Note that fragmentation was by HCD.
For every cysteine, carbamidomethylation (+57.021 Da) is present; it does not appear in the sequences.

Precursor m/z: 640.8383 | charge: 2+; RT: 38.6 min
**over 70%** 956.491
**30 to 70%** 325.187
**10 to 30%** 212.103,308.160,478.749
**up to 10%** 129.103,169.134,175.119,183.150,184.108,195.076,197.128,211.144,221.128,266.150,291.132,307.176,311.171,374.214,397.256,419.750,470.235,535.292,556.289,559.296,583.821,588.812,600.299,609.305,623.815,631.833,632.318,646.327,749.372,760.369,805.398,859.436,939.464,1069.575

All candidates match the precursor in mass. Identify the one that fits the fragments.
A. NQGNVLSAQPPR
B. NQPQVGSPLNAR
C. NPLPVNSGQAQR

NPLPVNSGQAQR, candidate C.

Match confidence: 99%
Interpreted peaks:
169.134  internal PV-CO
175.119  y1+
183.150  internal PL-CO
184.108  a2+
195.076  b2-NH3+
197.128  internal PV
211.144  internal PL
212.103  b2+
307.176  b3-H2O+
308.160  b3-NH3+
311.171  internal PVN
325.187  b3+
374.214  y3+
470.235  y9-NH3++
478.749  y9++
535.292  y10++
559.296  y5+
583.821  y11++
631.833  p-H2O++
646.327  y6+
760.369  y7+
859.436  y8+
939.464  y9-NH3+
956.491  y9+
1069.575  y10+